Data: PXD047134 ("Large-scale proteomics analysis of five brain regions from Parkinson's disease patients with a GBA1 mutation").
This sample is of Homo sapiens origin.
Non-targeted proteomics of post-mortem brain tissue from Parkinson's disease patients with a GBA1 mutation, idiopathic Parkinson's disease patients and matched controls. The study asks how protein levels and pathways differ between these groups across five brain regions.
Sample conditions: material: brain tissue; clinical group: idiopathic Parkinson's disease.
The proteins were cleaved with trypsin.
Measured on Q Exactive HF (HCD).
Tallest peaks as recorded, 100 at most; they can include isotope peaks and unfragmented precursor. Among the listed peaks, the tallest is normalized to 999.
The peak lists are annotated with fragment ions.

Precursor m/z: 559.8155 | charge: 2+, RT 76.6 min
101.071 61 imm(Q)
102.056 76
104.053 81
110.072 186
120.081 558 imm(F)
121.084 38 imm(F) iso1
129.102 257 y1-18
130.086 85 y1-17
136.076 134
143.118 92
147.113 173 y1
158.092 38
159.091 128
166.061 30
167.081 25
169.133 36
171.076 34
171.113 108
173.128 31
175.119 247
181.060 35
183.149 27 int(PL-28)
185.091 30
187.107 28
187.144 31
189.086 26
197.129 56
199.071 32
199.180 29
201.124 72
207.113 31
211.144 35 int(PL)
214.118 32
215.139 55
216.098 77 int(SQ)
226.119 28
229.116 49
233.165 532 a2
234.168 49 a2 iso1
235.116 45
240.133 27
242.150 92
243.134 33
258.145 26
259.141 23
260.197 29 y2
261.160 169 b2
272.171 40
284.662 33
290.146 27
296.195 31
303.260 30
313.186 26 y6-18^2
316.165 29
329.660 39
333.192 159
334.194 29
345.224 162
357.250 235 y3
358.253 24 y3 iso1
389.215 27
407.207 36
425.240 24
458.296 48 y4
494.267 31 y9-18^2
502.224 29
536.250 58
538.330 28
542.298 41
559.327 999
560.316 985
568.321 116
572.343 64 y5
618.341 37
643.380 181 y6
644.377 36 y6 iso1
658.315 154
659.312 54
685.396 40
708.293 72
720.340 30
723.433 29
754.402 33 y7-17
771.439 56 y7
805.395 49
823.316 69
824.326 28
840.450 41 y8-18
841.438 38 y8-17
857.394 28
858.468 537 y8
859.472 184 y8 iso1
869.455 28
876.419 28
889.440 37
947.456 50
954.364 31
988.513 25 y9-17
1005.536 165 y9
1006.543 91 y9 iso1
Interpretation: IFSQANTPLK (99%)
Mods: none
Molecular formula: C51H83N13O15
Calculated mass: 1117.6132 Da
Precursor mass error: +2.9 ppm
Matched intensity: 41%
Bond coverage: 9 of 9
From protein: Long-chain-fatty-acid--CoA ligase 6 (ACSL6, Q9UKU0)
Taxon: Homo sapiens
Measured neutral mass: 1117.616 Da
Order taken from the database: none
Likely co-fragmented peptide: VAAAFPGDVDR (2+, m/z 559.29): b2 171.11, y1 175.12, b3 242.15, y2 290.15, y3 389.22, y6 658.32, y8 876.42, y9 947.46